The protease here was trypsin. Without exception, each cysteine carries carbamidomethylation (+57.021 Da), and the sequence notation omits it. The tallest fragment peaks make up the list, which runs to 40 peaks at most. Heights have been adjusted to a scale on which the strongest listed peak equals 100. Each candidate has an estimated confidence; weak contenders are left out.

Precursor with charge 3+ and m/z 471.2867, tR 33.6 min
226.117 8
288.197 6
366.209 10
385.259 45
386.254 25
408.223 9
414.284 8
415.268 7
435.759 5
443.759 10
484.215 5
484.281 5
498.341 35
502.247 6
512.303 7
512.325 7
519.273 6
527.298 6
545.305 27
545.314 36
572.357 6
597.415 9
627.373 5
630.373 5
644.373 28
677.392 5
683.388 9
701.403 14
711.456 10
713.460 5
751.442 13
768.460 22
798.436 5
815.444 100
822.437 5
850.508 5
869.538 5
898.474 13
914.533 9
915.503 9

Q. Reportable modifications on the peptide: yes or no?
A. None.

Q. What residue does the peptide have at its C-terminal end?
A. The residue is arginine (R).

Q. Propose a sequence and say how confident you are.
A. KATLMVGNVLPLR
Chance of being right: 99%

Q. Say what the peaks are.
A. b8 = 815.44, y3 = 385.26, b5 = 545.31, y4 = 498.34, b6 = 644.37, y7 = 768.46, b7 = 701.40, y7-NH3 = 751.44, y6 = 711.46, b8^2 = 408.22, b7-H2O = 683.39, y5 = 597.42, b5-H2O = 527.30, y8-NH3 = 850.51

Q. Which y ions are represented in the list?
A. y3, y4, y5, y6 and y7.

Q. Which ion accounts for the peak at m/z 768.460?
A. The identity of the m/z 768.460 peak is y7: the last 7 residues (GNVLPLR), charge 1+.

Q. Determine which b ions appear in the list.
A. b5, b6, b7 and b8.